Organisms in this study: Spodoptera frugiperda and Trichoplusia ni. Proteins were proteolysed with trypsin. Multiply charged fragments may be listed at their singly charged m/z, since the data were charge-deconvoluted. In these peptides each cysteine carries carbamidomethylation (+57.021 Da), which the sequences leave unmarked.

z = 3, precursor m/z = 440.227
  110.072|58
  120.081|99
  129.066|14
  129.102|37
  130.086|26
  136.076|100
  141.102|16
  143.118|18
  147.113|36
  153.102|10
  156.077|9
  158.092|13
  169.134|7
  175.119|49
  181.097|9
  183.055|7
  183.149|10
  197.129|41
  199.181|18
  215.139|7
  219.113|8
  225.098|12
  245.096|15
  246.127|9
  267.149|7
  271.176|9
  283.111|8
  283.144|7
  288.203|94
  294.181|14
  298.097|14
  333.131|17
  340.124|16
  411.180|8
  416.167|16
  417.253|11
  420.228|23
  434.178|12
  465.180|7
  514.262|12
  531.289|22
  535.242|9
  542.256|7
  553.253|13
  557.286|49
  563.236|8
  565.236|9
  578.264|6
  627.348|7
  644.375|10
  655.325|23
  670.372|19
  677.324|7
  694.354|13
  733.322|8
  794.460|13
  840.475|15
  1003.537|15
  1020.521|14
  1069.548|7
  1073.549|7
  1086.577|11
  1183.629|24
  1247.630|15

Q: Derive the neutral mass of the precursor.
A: Take the m/z, subtract 1.00728, multiply what remains by 3, and you get 1317.659 Da.

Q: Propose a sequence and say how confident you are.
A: APM(ox)YGLLHCIK (99%)

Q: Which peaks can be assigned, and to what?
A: 136.076 is imm Y; 110.072 is imm H; 557.286 is y4; 129.102 is y1-18; 147.113 is y1; 130.086 is y1-17; 1183.629 is y10-64; 420.228 is y3; 670.372 is y5; 141.102 is a2; 1003.537 is y8; 840.475 is y7; 1247.630 is y10; 1086.577 is y9-64; 411.180 is internal LHC; 465.180 is internal PM(ox)YG; 578.264 is internal PM(ox)YGL